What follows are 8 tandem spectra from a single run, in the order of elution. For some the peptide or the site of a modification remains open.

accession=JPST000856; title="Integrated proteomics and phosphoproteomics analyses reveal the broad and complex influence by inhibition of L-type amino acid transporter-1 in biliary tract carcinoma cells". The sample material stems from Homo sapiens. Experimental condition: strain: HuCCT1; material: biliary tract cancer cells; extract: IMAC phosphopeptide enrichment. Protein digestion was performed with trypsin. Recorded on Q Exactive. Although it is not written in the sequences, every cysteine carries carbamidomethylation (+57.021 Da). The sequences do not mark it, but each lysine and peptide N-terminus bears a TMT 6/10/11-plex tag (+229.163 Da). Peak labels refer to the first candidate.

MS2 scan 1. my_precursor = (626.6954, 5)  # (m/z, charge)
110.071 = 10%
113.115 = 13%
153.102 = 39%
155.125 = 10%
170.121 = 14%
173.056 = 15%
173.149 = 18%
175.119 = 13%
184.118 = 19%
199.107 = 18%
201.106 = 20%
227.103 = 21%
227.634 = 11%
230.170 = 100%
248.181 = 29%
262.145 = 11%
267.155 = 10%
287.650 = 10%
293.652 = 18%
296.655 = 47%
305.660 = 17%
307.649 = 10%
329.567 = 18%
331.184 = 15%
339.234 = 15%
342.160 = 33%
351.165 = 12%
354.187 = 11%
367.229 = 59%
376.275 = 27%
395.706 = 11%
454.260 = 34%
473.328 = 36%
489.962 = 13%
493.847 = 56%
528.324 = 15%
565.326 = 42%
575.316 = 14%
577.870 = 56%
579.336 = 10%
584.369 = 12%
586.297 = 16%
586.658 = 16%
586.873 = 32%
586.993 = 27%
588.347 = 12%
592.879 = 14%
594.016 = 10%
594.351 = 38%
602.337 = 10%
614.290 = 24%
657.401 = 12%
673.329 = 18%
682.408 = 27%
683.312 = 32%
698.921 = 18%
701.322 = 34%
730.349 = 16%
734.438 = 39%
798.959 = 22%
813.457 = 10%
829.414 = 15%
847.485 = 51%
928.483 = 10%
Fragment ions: immonium H at 110.071; b_1++ at 184.118; b_2++ at 227.634; cleaved tag at 230.170; b_3++ at 307.649; y_4+++ at 329.567; a_1+ at 339.234; b_4-H2O++ at 342.160; b_4++ at 351.165; b_1+ at 367.229; y_1+ at 376.275; b_2+ at 454.260; y_4++ at 493.847; a_3+ at 586.297; y_6-H3PO4++ at 592.879; b_3+ at 614.290; y_7-H3PO4++ at 657.401; a_4+ at 673.329; b_4-H2O+ at 683.312; b_4+ at 701.322
Rank 1: HSCSPMGDGDPEAM[Oxidation]EES[Phospho]PRKK isolated at M+1, toss-up, 55%; else HSCSPM[Oxidation]GDGDPEAMEES[Phospho]PRKK isolated at M+1, long shot, 25%
Too few site-determining ions to place the modification firmly.

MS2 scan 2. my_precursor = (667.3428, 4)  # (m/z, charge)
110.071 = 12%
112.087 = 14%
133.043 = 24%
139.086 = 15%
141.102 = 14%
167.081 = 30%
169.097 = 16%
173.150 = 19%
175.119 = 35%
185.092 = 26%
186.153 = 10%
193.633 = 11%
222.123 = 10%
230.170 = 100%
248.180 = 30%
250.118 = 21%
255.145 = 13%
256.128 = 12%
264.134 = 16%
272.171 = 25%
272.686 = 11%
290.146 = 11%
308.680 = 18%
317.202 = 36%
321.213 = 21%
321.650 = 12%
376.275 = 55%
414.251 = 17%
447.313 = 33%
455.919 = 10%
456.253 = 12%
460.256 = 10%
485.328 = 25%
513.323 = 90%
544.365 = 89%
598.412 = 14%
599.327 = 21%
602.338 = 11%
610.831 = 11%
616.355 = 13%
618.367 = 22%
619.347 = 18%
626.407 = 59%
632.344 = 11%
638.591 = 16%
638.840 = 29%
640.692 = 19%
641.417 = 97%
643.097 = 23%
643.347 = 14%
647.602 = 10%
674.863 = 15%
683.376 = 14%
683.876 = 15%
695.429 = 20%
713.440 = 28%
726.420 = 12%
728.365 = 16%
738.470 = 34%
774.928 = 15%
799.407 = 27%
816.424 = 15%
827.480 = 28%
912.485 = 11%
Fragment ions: immonium R-NH3 at 112.087; immonium C(cam) at 133.043; y_1+ at 175.119; cleaved tag at 230.170; y_2-NH3+ at 255.145; y_2+ at 272.171; b_3++ at 308.680; y_8-H2O++ at 456.253; b_2+ at 460.256; b_3-NH3+ at 599.327; b_3+ at 616.355; b_9-H3PO4++ at 619.347; b_10-H3PO4++ at 683.376; b_10-H3PO4++ 13C at 683.876; y_6-NH3+ at 728.365; y_7-NH3+ at 799.407; y_7+ at 816.424; y_8-NH3+ at 912.485
Rank 1: TERPRS[Phospho]AVEQLCLAESTRPR isolated at M+1, long shot, 35%; else TERPRSAVEQLCLAES[Phospho]TRPR isolated at M+1, long shot, 30%; else TERPRSAVEQLCLAEST[Phospho]RPR isolated at M+1, long shot, 10%
Too few site-determining ions to place the modification firmly.

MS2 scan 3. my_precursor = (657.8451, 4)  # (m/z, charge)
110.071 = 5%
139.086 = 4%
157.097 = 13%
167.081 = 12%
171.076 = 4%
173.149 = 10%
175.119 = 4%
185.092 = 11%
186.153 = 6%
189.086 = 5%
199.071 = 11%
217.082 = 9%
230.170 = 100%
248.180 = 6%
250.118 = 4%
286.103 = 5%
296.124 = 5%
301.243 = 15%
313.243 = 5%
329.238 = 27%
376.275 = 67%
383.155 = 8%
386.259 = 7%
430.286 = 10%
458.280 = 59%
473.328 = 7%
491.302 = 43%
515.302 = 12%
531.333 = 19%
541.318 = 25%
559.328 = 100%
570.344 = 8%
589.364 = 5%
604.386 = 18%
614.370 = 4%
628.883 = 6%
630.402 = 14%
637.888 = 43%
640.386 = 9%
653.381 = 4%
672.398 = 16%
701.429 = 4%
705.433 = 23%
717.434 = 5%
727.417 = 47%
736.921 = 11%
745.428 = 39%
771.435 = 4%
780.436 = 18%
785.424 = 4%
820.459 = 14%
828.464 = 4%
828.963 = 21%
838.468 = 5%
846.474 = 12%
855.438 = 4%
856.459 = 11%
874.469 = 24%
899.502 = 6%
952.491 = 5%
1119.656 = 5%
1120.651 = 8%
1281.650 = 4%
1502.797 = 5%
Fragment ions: internal-PS-CO at 157.097; internal-PS-H2O at 167.081; internal-PS at 185.092; internal-SE-CO at 189.086; internal-SE-H2O at 199.071; internal-SE at 217.082; cleaved tag at 230.170; a_1+ at 301.243; b_1+ at 329.238; y_1+ at 376.275; a_2+ at 430.286; b_2+ at 458.280; y_2+ at 491.302; a_3+ at 531.333; b_3-H2O+ at 541.318; b_3+ at 559.328; internal-PKD at 570.344; y_6++ at 589.364; y_3+ at 604.386; y_7-H2O++ at 628.883; y_7++ at 637.888; b_4-H2O+ at 640.386; y_8-H3PO4++ at 672.398; y_4+ at 705.433; a_5+ at 717.434; b_5-H2O+ at 727.417; y_9-H3PO4++ at 736.921; b_5+ at 745.428; y_10-H3PO4++ at 780.436; y_5+ at 820.459; y_11-H3PO4++ at 828.963; b_6-NH3+ at 856.459; internal-PKDTID at 899.502
Rank 1: VETVSQPSES[Phospho]PKDTIDK isolated at M+1, near certain, 99%

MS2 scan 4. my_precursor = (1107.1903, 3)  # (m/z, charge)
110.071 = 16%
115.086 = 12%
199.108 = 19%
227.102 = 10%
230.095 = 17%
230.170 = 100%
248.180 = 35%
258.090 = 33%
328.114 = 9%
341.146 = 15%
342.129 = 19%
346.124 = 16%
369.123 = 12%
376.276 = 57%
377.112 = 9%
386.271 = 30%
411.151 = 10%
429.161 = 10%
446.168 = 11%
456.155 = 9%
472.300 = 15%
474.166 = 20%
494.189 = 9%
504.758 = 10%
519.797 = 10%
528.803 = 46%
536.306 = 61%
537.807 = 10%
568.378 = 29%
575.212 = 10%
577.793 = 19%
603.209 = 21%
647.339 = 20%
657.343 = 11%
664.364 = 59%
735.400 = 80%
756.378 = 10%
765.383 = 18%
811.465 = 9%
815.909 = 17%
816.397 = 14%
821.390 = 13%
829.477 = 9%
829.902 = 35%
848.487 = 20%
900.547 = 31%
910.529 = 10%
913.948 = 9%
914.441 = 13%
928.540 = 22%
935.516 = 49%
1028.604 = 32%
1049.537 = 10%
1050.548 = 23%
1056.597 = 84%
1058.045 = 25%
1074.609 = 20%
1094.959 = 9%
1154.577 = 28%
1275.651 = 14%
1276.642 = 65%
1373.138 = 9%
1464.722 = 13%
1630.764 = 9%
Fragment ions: internal-TP at 199.108; internal-PC-CO at 230.095; cleaved tag at 230.170; internal-PC at 258.090; internal-SEE-H2O at 328.114; internal-PQD at 341.146; internal-SEE at 346.124; y_1+ at 376.276; internal-CSE at 377.112; b_1+ at 386.271; internal-PCSE at 474.166; b_7-H2O++ at 504.758; b_8-H3PO4++ at 528.803; y_2+ at 536.306; b_3-H2O+ at 568.378; b_8++ at 577.793; internal-PCSEE at 603.209; y_3-NH3+ at 647.339; b_10-H3PO4++ at 657.343; y_3+ at 664.364; y_4+ at 735.400; b_12-H3PO4++ at 765.383; b_6-H3PO4+ at 829.477; b_13-H3PO4++ at 829.902; y_5+ at 848.487; b_7-H3PO4+ at 928.540; y_6+ at 935.516; y_7+ at 1050.548; b_8-H3PO4+ at 1056.597; b_8+ at 1154.577; y_9+ at 1275.651
Rank 1: RISSSS[Phospho]VQPCSEEVSTPQDSLAQCK isolated at M+1, long shot, 30%; else RIS[Phospho]SSSVQPCSEEVSTPQDSLAQCK isolated at M+1, long shot, 25%; else RISSS[Phospho]SVQPCSEEVSTPQDSLAQCK isolated at M+1, long shot, 25%; else RISS[Phospho]SSVQPCSEEVSTPQDSLAQCK isolated at M+1, long shot, 15%
Too few site-determining ions to place the modification firmly.

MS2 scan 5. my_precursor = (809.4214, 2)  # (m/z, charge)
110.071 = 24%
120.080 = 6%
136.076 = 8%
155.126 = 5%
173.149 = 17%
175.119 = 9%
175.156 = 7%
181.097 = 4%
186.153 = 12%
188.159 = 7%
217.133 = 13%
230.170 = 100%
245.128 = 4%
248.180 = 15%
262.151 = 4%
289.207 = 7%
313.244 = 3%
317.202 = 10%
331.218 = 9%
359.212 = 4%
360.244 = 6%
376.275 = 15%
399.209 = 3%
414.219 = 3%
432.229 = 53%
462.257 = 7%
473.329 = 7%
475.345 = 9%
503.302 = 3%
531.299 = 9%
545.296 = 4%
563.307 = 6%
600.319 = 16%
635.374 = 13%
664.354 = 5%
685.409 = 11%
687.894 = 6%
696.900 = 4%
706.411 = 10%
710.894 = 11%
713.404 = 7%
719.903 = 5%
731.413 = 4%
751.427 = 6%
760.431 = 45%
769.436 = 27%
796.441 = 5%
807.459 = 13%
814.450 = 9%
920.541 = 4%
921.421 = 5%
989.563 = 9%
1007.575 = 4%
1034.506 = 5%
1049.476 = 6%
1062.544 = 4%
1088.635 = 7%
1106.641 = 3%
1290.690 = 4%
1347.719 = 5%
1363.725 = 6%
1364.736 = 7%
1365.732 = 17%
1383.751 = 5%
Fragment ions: cleaved tag at 230.170; a_1+ at 289.207; b_1+ at 317.202; b_2-H2O+ at 414.219; b_2+ at 432.229; y_2+ at 475.345; a_3+ at 503.302; b_3+ at 531.299; b_4-H3PO4+ at 600.319; y_3+ at 635.374; y_4+ at 706.411; b_5-H3PO4+ at 713.404; precursor-H3PO4++ at 760.431; y_5+ at 807.459; b_6-H3PO4+ at 814.450; y_6+ at 920.541; y_7-H3PO4+ at 989.563; y_8-H3PO4+ at 1088.635
Rank 1: SDVS[Phospho]LTACKV, near certain, 98%

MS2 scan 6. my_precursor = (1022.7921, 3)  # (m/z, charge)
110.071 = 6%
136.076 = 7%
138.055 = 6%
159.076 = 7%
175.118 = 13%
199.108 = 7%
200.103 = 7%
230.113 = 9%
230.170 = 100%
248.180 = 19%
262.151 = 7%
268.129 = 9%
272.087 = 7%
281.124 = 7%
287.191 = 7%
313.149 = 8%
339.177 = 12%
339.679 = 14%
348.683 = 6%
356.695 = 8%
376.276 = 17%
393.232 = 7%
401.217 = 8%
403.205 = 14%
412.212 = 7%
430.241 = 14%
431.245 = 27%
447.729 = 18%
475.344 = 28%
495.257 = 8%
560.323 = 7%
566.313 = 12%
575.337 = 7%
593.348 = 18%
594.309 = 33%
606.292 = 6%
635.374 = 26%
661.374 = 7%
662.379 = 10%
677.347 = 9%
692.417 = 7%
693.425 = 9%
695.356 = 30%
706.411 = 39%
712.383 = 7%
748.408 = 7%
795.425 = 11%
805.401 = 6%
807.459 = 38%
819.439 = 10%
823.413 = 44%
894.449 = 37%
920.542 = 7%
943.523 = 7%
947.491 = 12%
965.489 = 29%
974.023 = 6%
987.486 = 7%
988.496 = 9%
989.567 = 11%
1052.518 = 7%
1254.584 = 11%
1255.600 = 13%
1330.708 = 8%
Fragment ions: immonium Y at 136.076; internal-AS at 159.076; internal-QA at 200.103; internal-TQ at 230.113; cleaved tag at 230.170; b_1+ at 287.191; b_3+ at 431.245; y_2+ at 475.344; a_4+ at 566.313; b_4+ at 594.309; y_3+ at 635.374; b_5-H2O+ at 677.347; b_5+ at 695.356; y_4+ at 706.411; b_6-H2O+ at 805.401; y_5+ at 807.459; b_6+ at 823.413; b_7+ at 894.449; y_6+ at 920.542; b_8+ at 965.489; y_7-H3PO4+ at 989.567; b_9+ at 1052.518; b_11+ at 1254.584
Rank 1: GGSYTQAASSDSAQGS[Phospho]DVS[Phospho]LTACKV isolated at M+1, toss-up, 40%; else GGSYTQAASSDS[Phospho]AQGSDVS[Phospho]LTACKV isolated at M+1, long shot, 30%; else GGSYTQAASSDS[Phospho]AQGS[Phospho]DVSLTACKV isolated at M+1, long shot, 15%; else GGSYTQAASS[Phospho]DSAQGSDVS[Phospho]LTACKV isolated at M+1, long shot, 5%
Too few site-determining ions to place the modification firmly.

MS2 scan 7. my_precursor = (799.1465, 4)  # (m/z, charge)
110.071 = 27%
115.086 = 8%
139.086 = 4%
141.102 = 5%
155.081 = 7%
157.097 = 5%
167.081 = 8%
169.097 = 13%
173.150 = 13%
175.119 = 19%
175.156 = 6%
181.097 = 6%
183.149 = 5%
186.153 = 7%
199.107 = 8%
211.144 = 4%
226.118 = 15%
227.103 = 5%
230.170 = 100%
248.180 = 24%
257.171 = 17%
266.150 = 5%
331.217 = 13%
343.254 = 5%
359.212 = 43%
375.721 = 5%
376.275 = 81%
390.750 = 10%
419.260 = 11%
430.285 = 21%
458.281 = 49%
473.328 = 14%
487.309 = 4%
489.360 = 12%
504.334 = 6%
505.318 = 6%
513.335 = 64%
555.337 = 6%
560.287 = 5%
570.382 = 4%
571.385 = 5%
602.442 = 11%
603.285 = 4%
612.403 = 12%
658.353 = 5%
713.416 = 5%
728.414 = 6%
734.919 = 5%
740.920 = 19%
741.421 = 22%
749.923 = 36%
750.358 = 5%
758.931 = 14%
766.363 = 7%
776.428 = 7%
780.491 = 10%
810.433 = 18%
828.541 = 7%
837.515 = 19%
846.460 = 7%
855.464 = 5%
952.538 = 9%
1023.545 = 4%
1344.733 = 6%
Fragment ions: immonium H at 110.071; internal-PA-CO at 141.102; internal-GP at 155.081; internal-PA at 169.097; internal-PQ at 226.118; cleaved tag at 230.170; y_2++ at 257.171; a_1+ at 331.217; b_1+ at 359.212; y_1+ at 376.275; y_5++ at 390.750; y_6++ at 419.260; a_2+ at 430.285; b_2+ at 458.281; internal-EK at 487.309; y_2+ at 513.335; b_3+ at 555.337; y_3+ at 612.403; y_5+ at 780.491; b_5-H3PO4+ at 810.433; y_6+ at 837.515; y_7+ at 952.538
Rank 1: EVPWS[Phospho]PS[Phospho]AEKASPQEN[Deamidated]GPAVHK, toss-up, 55%; else EVPWS[Phospho]PSAEKAS[Phospho]PQENGPAVHK isolated at M+1, long shot, 30%

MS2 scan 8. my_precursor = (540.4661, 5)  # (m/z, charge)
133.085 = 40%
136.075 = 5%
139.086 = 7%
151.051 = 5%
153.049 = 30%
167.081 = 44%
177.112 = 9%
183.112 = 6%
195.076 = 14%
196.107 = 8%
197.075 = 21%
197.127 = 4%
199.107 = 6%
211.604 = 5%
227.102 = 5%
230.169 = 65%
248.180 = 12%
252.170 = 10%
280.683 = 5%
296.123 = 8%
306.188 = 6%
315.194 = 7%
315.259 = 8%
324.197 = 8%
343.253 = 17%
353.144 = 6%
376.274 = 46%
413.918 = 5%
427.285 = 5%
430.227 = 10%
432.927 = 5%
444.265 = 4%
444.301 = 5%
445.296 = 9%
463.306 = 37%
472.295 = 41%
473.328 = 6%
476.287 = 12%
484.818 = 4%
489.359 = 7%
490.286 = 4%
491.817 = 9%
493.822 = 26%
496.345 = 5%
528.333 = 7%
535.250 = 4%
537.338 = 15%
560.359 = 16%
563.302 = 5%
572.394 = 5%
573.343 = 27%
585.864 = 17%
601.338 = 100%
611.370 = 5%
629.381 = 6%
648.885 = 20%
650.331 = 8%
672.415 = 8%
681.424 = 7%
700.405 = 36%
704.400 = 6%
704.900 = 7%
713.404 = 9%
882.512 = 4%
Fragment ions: internal-PE-CO at 199.107; internal-PE at 227.102; cleaved tag at 230.169; y_3++ at 280.683; y_4-H3PO4++ at 315.194; a_1+ at 315.259; b_1+ at 343.253; y_1+ at 376.274; a_2+ at 444.301; y_2-H2O+ at 445.296; y_2+ at 463.306; b_2+ at 472.295; y_5-H3PO4++ at 493.822; y_6-H3PO4++ at 537.338; y_3+ at 560.359; a_3+ at 573.343; y_7-H3PO4++ at 585.864; b_3+ at 601.338; y_4-H3PO4+ at 629.381; a_4+ at 672.415; b_4+ at 700.405; b_6-H3PO4+ at 882.512
Rank 1: IEEVLS[Phospho]PEGS[Phospho]PSKS[Phospho]PSK, near certain, 98%